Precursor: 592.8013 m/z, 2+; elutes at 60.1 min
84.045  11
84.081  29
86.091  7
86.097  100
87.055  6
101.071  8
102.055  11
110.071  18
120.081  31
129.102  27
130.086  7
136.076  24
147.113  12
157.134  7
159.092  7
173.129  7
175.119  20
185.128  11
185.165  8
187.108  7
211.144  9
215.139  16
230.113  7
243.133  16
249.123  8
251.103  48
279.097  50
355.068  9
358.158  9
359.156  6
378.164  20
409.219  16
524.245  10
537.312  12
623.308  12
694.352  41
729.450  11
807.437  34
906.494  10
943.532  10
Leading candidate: DYVLAVDAYR
Reliability: secure
Modified residues: none; Molecular formula: C54H81N13O17; Mass error: +0.6 ppm; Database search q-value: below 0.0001; Protein match: Trafficking protein particle complex subunit 12 (TRAPPC12, A6QLC8); Organism: Bos taurus; Observed mass: 1183.588 Da
Peak annotations: {"L/I immonium": 86.097, "Y immonium": 136.076, "int LA-CO": 157.134, "y1+": 175.119, "int LA": 185.128, "a2+": 251.103, "b2+": 279.097, "b3+": 378.164, "y3+": 409.219, "y4+": 524.245, "y5+": 623.308, "y6+": 694.352, "y7+": 807.437, "y8+": 906.494}

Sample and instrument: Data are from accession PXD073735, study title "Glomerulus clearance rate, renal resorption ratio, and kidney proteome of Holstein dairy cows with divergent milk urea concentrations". Sample origin: Bos taurus. Recorded for this sample: strain: German Holstein; material: kidney cortex and medulla; medium: total mixed ration, 15% crude protein. Digest: trypsin. Which instrument? Q Exactive HF.